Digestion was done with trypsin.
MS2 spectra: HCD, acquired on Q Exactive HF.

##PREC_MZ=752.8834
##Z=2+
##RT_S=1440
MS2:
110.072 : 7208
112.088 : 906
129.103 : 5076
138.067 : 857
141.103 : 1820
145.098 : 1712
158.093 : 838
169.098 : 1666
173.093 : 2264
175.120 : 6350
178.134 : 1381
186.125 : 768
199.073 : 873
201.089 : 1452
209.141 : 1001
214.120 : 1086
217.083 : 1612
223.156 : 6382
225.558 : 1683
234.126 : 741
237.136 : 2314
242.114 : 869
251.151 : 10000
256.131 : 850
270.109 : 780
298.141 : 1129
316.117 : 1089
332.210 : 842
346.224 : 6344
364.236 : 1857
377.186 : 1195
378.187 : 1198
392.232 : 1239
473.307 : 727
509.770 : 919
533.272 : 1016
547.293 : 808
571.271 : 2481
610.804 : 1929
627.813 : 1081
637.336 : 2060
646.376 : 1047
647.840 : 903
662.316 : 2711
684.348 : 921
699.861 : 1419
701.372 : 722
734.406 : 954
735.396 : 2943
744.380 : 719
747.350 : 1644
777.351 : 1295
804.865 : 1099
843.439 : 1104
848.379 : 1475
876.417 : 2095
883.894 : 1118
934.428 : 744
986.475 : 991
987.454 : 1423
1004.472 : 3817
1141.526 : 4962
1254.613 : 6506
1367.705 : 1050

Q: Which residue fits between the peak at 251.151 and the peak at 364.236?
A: gap=113.085; residue=leucine or isoleucine (L/I); residue mass=113.084

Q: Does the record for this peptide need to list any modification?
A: No.

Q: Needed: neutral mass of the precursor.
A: 1503.752 Da, calculated as (m/z − 1.00728) × 2.

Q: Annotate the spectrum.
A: y1 +R 175.120 | y5 533.272 | y6 +E 662.316 | y7 +D 777.351 | y8 +V 876.417 | y9 +Q 1004.472 | y10 +H 1141.526 | y10^2+ 571.271 | y11 +L 1254.613 | y11^2+ 627.813 | y12 +L 1367.705 | y12^2+ 684.348 | b2 +HL 251.151 | b3 +L 364.236 | b7 843.439 | y1-17 158.093 | y9-18 986.475 | y9-17 987.454 | b3-18 346.224 | a2 223.156 | p-17^2+ 744.380 | internal AT-28 145.098 | internal AT 173.093 | internal EA 201.089 | internal DEA 316.117 | H immonium 110.072 | R-17 immonium 112.088

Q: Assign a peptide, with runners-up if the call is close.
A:
1. HLLHQVDEATGER: secure, 99%

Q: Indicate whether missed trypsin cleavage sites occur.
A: There are none.

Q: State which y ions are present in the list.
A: y1, y5, y6, y7, y8, y9, y10, y11 and y12.

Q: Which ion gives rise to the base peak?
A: The signal at m/z 251.151 is annotated b2: the first 2 residues (HL), charge 1+.